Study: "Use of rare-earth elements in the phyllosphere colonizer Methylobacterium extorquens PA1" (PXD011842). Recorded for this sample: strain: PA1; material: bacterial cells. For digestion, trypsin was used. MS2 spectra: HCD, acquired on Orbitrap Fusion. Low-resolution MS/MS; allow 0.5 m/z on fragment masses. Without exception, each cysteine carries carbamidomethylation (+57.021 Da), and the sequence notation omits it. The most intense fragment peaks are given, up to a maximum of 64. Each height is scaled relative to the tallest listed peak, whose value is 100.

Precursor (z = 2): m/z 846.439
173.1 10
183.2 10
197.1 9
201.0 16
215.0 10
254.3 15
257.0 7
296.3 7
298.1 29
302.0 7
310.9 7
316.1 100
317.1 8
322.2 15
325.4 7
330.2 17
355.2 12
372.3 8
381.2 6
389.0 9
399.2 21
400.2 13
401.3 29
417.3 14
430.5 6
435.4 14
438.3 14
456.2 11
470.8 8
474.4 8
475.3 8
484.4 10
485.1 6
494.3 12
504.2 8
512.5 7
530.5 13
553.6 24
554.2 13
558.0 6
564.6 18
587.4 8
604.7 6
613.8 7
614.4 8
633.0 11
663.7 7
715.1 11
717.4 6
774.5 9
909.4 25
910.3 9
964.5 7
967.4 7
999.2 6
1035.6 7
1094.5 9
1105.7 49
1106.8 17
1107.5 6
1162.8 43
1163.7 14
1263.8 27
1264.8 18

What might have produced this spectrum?
* LSDLTGPVDMVEIFR	99%

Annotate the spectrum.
[(173.1, "a2"), (183.2, "b2-18"), (201.0, "b2"), (298.1, "b3-18"), (316.1, "b3"), (322.2, "y2"), (401.3, "a4"), (417.3, "y3-18"), (435.4, "y3"), (512.5, "b5-18"), (530.5, "b5"), (553.6, "y9(2+)"), (564.6, "y4"), (587.4, "b6"), (663.7, "y5"), (909.4, "y7"), (910.3, "y7 M+1"), (1105.7, "y9"), (1106.8, "y9 M+1"), (1162.8, "y10"), (1163.7, "y10 M+1"), (1263.8, "y11"), (1264.8, "y11 M+1")]

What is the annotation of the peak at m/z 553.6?
m/z: 553.6 | Ion: y9(2+) | Description: the last 9 residues (PVDMVEIFR), charge 2+

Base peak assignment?
m/z 316.1 is assigned as b3, that is, the first 3 residues (LSD), charge 1+.